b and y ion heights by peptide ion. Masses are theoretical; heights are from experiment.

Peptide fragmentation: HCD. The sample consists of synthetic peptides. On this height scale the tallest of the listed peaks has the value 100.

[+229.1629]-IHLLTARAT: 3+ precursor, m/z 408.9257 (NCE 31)
1) 240.660|19 b2^2
2) 297.202|5 b3^2
3) 343.254|38 b1
4) 347.204|2 y3
5) 418.241|14 y4
6) 480.313|100 b2
7) 519.289|61 y5
8) 593.397|13 b3
9) 632.373|50 y6
10) 745.457|8 y7

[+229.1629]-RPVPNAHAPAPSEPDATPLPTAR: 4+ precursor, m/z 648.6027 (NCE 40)
1) 175.119|15 y1
2) 222.632|3 y4^2
3) 246.156|3 y2
4) 327.700|3 y6^2
5) 334.533|11 b7^3
6) 347.204|3 y3
7) 358.212|10 b8^3
8) 386.271|9 b1
9) 390.563|3 b9^3
10) 397.248|5 b5^2
11) 414.242|12 b10^3
12) 432.766|21 b6^2
13) 444.257|45 y4
14) 475.604|2 b12^3
15) 501.296|75 b7^2
16) 519.783|1 y10^2
17) 536.814|95 b8^2
18) 557.341|8 y5
19) 582.393|4 b3
20) 585.341|20 b9^2
21) 620.859|53 b10^2
22) 654.393|100 y6
23) 669.386|1 b11^2
24) 712.902|5 b12^2
25) 755.441|13 y7
26) 777.423|11 b13^2
27) 793.488|5 b5
28) 826.478|22 y8
29) 864.525|19 b6
30) 883.463|5 b15^2
31) 941.505|11 y9
32) 1001.584|12 b7
33) 1038.558|17 y10
34) 1072.621|15 b8
35) 1240.711|3 b10
36) 1254.632|1 y12

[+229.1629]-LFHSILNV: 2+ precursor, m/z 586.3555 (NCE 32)
1) 232.129|6 y2
2) 343.254|100 b1
3) 345.213|1 y3
4) 357.710|41 b4^2
5) 414.252|18 b5^2
6) 470.795|12 b6^2
7) 490.323|5 b2
8) 527.816|10 b7^2
9) 627.382|6 b3
10) 714.414|9 b4
11) 827.498|4 b5
12) 940.582|3 b6